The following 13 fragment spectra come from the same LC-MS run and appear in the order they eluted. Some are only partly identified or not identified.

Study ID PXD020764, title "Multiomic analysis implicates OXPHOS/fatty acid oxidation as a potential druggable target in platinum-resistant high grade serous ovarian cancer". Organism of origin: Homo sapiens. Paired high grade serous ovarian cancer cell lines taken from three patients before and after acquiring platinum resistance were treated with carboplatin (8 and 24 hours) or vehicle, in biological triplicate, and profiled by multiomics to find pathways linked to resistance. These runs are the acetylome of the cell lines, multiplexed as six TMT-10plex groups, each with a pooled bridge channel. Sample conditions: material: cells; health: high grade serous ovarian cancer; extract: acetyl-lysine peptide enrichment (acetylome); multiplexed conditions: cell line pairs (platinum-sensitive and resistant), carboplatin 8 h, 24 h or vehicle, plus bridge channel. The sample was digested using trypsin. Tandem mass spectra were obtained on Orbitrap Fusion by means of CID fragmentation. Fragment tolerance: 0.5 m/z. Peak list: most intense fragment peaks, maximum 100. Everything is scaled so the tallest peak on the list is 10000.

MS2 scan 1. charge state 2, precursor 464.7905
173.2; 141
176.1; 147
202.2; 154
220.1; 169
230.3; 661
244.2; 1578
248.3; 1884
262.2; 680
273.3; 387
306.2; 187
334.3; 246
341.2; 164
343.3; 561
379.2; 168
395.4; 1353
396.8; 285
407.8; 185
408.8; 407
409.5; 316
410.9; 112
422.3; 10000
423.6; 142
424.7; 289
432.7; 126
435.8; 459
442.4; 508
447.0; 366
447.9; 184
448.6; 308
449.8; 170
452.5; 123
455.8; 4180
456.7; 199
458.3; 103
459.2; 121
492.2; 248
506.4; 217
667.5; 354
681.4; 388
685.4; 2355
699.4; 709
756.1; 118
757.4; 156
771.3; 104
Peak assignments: no assignments
Proposed sequence: unknown

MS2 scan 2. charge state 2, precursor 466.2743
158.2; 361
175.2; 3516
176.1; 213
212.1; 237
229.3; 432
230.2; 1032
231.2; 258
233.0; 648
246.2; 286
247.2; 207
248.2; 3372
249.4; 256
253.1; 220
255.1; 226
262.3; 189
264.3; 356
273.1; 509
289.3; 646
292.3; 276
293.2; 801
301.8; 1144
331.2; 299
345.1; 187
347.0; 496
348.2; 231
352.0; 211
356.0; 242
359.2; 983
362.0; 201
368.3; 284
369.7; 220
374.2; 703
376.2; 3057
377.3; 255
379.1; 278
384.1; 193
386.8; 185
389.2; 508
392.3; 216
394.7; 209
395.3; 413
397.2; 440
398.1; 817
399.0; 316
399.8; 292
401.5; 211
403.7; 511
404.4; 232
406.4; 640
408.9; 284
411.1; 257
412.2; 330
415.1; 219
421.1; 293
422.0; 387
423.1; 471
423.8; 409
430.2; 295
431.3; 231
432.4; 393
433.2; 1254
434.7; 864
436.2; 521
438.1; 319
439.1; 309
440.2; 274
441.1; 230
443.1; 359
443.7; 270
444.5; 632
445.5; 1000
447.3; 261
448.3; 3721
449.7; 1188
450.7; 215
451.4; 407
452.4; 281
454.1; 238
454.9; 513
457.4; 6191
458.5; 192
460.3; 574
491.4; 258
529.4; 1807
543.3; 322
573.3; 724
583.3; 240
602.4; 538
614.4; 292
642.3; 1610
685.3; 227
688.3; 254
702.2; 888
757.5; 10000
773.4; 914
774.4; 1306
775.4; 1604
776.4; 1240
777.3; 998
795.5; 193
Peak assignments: no assignments
Proposed sequence: unidentified

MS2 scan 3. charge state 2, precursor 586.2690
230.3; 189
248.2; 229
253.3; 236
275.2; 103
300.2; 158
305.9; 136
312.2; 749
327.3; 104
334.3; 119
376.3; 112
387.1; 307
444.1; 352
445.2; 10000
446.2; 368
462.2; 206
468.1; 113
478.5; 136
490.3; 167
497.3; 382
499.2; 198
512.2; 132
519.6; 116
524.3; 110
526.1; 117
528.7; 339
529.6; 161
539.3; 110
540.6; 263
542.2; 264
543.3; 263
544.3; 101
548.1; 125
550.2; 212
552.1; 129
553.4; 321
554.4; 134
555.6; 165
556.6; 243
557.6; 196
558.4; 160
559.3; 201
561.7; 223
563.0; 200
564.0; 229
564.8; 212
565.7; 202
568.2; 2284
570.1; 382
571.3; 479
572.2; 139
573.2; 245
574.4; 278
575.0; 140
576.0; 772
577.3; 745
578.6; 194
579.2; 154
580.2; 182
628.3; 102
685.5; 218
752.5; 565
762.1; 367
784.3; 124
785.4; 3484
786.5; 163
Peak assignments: no assignments
Proposed sequence: none found

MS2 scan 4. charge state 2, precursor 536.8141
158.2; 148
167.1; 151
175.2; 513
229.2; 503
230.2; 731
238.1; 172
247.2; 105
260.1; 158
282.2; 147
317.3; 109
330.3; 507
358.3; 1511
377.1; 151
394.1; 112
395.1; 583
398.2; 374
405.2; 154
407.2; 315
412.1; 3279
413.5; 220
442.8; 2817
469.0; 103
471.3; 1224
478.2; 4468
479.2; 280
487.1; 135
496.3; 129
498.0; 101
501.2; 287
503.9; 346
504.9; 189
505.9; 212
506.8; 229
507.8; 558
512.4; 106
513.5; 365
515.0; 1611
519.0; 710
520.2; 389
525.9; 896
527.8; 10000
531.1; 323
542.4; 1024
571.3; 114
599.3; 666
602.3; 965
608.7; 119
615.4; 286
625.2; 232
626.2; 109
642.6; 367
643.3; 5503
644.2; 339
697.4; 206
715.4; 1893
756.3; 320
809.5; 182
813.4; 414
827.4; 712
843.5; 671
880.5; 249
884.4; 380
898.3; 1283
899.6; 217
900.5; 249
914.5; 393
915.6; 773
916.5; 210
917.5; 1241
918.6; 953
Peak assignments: no assignments
Proposed sequence: unassigned

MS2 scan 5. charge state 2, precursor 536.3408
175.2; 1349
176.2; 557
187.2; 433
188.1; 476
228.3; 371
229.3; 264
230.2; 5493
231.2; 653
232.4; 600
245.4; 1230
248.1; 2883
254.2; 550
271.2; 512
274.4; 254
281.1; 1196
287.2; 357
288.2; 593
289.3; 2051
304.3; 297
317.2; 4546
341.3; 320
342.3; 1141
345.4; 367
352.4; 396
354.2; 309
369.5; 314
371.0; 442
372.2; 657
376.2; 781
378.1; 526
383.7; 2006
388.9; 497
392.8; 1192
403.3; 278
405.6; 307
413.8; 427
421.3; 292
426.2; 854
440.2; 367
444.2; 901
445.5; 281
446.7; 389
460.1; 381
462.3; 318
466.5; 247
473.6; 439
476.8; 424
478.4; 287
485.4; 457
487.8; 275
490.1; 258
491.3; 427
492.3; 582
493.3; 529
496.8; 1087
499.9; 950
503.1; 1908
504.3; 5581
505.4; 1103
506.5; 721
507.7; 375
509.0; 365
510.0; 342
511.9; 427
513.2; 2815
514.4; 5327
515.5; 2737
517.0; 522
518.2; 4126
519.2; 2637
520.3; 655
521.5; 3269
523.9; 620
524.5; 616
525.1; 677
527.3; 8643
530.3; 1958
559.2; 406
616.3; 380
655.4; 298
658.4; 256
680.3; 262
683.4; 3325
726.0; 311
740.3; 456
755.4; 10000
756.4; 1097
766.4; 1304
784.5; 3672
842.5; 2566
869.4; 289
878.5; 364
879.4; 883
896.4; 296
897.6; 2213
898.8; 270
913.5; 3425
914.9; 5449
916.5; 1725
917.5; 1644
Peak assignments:
  175.2 y1
  288.2 y2
  289.3 a1
  317.2 b1
  342.3 b4++
  392.8 b5++
  485.4 a3
  513.2 b3
  527.3 precursor-H2O++
  658.4 y5
  683.4 b4
  755.4 y6
  756.4 y6 isotope
  766.4 b5-H2O
  784.5 b5
  897.6 b6
Proposed sequence: [TMT6plex]-SPVK[Acetyl]TIR
How sure: 0.80

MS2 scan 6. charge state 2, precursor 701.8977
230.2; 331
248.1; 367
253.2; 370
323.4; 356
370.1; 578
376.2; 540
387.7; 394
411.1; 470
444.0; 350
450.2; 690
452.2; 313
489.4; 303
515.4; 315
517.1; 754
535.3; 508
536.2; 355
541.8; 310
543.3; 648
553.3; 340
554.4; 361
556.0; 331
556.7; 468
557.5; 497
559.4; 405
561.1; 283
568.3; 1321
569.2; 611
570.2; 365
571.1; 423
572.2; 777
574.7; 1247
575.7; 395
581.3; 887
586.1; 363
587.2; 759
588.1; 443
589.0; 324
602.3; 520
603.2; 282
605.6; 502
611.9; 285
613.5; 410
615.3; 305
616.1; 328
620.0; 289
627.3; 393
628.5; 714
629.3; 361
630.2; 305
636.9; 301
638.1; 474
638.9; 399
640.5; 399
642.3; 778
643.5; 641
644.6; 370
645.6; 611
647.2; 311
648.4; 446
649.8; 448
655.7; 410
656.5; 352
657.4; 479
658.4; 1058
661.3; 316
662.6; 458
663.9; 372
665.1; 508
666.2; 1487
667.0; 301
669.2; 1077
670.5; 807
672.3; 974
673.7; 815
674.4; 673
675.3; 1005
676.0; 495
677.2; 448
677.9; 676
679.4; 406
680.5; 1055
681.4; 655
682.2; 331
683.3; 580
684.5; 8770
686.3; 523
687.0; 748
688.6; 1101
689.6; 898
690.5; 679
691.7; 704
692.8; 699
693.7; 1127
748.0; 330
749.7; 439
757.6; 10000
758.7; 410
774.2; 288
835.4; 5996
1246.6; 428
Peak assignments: no assignments
Proposed sequence: unknown

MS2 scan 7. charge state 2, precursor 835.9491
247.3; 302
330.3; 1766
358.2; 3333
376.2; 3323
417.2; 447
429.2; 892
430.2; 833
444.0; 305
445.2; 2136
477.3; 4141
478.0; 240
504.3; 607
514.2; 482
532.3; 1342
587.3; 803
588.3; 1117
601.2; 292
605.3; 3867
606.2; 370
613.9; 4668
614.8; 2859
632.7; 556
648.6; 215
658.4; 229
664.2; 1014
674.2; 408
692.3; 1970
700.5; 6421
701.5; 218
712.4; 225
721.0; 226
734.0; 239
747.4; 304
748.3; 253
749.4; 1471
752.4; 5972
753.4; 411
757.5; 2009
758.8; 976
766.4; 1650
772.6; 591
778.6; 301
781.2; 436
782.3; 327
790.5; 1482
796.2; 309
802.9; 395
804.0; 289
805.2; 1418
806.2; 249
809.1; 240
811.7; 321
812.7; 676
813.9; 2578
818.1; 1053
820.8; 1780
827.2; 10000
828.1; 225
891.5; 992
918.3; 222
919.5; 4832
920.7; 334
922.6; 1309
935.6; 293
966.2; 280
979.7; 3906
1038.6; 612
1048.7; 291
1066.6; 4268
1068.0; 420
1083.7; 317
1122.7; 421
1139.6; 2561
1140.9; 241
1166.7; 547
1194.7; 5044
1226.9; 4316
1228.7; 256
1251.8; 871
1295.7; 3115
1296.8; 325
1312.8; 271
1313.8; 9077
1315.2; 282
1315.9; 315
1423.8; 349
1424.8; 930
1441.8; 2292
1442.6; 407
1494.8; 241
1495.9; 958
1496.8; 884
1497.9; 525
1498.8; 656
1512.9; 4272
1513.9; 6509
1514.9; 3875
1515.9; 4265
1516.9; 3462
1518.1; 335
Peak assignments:
  330.3 a1
  358.2 b1
  376.2 y1
  417.2 a2
  445.2 b2
  477.3 y2
  504.3 a3
  514.2 b3-H2O
  532.3 b3
  587.3 y3-H2O
  588.3 y3-NH3
  605.3 y3
  606.2 y3 isotope
  613.9 y8++
  664.2 a4
  692.3 b4
  749.4 b5
  752.4 y4
  753.4 y4 isotope
  827.2 precursor-H2O++
  891.5 a6
  919.5 b6
  920.7 b6 isotope
  922.6 y5
  979.7 y6
  1038.6 a7
  1066.6 b7
  1122.7 y7-NH3
  1139.6 y7
  1194.7 b8
  1226.9 y8
  1295.7 b9
  1313.8 y9
Proposed sequence: [TMT6plex]-QSSC[Carbamidomethyl]GK[Acetyl]FQTK[TMT6plex]
How sure: 0.99

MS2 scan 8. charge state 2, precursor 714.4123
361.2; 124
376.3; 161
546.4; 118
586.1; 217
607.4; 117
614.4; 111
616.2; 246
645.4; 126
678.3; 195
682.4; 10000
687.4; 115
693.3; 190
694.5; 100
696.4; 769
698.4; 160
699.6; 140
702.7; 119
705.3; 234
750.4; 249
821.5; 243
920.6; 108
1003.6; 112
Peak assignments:
  705.3 precursor-H2O++
  750.4 y4
  821.5 y5
Proposed sequence: [TMT6plex]-MM[Oxidation]VAGFK[Acetyl]K[TMT6plex]
How sure: 0.70
Next best: [TMT6plex]-M[Oxidation]MVAGFK[Acetyl]K[TMT6plex] (0.20)
Localization is not certain.

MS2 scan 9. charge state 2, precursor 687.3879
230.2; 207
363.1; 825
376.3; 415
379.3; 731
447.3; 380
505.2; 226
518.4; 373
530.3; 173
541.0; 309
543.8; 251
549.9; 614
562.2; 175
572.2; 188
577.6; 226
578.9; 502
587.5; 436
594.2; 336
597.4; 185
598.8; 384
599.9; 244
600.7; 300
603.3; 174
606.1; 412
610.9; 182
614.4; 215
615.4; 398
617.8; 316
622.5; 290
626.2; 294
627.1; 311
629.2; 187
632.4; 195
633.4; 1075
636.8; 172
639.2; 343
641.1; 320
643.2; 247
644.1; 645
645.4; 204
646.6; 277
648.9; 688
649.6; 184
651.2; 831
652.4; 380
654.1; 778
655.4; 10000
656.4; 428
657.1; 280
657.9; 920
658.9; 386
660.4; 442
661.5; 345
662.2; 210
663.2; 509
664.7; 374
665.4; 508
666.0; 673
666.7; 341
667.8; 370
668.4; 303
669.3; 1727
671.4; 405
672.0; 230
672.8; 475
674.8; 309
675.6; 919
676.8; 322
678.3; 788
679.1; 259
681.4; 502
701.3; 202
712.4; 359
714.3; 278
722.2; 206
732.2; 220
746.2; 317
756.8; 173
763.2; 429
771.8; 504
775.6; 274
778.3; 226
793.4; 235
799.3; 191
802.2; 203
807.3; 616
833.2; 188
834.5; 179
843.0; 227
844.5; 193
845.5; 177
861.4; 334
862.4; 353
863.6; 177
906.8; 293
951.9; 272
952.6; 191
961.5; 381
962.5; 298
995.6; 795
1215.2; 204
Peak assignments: no assignments
Proposed sequence: no reliable match

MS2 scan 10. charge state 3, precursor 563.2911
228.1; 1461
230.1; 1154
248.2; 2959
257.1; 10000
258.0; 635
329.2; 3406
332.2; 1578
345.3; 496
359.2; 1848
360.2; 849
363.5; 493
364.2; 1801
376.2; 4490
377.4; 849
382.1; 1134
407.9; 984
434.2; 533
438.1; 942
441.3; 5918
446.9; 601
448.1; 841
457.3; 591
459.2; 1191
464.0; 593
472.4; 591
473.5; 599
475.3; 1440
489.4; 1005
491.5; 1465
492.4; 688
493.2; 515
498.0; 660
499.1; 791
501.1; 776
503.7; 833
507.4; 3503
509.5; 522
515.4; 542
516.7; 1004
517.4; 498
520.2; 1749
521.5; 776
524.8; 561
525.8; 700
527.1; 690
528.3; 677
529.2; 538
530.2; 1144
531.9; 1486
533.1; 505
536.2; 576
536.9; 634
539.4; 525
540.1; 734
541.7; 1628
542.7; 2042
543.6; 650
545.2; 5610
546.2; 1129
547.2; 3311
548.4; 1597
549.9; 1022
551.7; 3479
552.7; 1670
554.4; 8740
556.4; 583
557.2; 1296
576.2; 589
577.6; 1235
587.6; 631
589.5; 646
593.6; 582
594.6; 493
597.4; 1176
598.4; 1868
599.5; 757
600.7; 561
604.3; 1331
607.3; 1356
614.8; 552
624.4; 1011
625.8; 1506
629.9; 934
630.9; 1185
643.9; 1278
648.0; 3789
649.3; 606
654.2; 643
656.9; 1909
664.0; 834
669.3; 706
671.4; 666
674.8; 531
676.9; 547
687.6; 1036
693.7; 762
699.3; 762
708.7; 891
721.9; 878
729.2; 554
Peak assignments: no assignments
Proposed sequence: no reliable match

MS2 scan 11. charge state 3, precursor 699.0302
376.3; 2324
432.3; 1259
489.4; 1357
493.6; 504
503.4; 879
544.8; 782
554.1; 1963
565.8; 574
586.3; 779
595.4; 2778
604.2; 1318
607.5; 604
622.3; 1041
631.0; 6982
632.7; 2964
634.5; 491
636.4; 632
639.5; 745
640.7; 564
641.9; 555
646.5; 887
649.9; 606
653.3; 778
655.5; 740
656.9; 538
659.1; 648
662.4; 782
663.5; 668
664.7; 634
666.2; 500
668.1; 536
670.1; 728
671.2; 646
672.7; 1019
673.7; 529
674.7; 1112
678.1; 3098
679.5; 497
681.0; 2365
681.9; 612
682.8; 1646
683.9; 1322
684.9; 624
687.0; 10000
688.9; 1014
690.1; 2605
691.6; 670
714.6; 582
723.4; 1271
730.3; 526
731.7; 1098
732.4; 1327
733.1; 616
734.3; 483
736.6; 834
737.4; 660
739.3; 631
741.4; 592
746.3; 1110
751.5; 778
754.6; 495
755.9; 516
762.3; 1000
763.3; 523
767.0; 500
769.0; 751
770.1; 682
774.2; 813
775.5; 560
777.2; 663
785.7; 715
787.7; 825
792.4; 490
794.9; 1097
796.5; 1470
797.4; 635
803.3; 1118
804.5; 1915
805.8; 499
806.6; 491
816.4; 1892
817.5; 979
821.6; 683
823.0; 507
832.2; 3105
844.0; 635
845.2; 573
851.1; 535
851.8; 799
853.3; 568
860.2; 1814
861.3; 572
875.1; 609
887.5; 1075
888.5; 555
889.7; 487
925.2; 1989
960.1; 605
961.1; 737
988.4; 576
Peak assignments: no assignments
Proposed sequence: unidentified

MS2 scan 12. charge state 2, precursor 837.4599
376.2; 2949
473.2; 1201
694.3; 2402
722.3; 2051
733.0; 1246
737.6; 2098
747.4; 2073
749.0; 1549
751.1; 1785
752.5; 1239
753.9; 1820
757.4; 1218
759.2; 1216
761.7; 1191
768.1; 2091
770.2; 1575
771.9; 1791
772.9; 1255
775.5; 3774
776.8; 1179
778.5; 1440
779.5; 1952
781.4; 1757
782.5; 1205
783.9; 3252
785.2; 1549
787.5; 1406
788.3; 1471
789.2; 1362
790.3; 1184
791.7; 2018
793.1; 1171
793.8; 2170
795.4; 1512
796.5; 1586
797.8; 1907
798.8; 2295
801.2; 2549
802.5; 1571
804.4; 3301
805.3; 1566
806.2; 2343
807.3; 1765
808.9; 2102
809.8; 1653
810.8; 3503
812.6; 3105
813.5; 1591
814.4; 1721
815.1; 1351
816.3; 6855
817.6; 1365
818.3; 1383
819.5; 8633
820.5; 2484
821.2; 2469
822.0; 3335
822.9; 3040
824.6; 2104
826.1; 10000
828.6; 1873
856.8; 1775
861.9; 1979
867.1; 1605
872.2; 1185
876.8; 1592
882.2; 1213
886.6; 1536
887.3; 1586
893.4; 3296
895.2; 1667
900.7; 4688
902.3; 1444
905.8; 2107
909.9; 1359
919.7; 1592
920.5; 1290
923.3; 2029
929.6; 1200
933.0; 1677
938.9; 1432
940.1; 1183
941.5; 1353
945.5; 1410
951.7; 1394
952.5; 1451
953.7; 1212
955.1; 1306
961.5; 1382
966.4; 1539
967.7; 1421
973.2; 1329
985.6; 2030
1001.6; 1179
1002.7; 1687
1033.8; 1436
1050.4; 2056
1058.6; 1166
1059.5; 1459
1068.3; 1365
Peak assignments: no assignments
Proposed sequence: no confident match

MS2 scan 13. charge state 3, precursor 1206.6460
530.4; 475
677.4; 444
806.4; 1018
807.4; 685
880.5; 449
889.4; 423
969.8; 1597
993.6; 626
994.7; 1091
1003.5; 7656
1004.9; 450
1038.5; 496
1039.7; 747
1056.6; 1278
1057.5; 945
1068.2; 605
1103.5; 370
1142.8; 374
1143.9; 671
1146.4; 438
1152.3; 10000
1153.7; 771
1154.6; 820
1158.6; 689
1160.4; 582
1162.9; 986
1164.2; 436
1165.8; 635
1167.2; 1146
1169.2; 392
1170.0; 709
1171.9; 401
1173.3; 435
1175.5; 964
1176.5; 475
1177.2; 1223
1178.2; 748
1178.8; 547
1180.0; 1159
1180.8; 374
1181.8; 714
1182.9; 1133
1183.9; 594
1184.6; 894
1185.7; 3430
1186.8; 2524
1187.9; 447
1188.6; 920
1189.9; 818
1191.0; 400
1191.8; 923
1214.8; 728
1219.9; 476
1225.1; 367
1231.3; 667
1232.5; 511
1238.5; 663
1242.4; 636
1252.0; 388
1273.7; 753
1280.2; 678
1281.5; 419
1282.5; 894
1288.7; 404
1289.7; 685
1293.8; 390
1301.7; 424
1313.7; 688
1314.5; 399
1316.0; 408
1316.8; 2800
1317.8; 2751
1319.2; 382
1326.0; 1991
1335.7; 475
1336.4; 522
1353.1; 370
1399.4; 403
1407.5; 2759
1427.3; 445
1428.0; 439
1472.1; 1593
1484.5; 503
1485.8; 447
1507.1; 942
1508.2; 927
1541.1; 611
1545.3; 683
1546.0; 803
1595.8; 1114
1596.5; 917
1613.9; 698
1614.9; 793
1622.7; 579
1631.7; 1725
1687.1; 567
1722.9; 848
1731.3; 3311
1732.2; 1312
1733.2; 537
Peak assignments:
  530.4 b3
  677.4 b4
  806.4 b5
  807.4 b5 isotope
  880.5 y5
  969.8 b16-H2O++ or b6
  993.6 y6
  1003.5 y16++
  1038.5 b7-H2O
  1056.6 b7 or b17++
  1178.8 b19++
  1185.7 b8-H2O
  1186.8 b8-H2O isotope
  1316.8 b9
  1317.8 b9 isotope
  1507.1 y11
  1508.2 y11 isotope
  1613.9 b12
  1614.9 b12 isotope
Proposed sequence: [TMT6plex]-QATFEYSFIPAEPMGGRPFGLVINLNYK[TMT6plex]
How sure: 0.99